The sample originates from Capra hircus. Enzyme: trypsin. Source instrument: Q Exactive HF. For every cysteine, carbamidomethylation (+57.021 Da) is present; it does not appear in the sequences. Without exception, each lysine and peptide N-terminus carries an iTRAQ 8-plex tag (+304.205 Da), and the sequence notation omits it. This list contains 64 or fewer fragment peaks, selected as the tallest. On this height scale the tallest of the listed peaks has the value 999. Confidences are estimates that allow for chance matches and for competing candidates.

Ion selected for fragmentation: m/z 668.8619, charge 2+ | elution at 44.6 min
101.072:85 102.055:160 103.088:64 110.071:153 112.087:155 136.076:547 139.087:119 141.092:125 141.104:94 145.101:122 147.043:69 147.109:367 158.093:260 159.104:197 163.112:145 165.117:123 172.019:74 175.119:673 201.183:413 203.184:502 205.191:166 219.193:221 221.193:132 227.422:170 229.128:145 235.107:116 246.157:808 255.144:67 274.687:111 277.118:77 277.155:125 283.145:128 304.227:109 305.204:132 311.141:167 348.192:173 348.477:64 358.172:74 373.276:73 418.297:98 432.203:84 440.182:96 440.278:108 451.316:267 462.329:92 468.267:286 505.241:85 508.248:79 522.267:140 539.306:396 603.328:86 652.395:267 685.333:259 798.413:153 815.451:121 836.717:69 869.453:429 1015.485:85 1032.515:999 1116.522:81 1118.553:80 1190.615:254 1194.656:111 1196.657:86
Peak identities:
102.055	imm E
112.087	imm R-NH3
136.076	imm Y
158.093	y1-NH3
175.119	y1
229.128	y2-NH3
246.157	y2
348.192	int(AIY)
358.172	y3-NH3
440.182	int(YFE)
440.278	a1
468.267	b1
505.241	y4-NH3
522.267	y4
539.306	b2
652.395	b3
685.333	y5
798.413	y6
815.451	b4
869.453	y7
Top candidate: YAIYFEAR, probability 99%
PTMs: only the fixed ones | Monoisotopic mass: 1335.7130 Da | Explained intensity: 43% | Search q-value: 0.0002 | Neutral mass: 1335.709 Da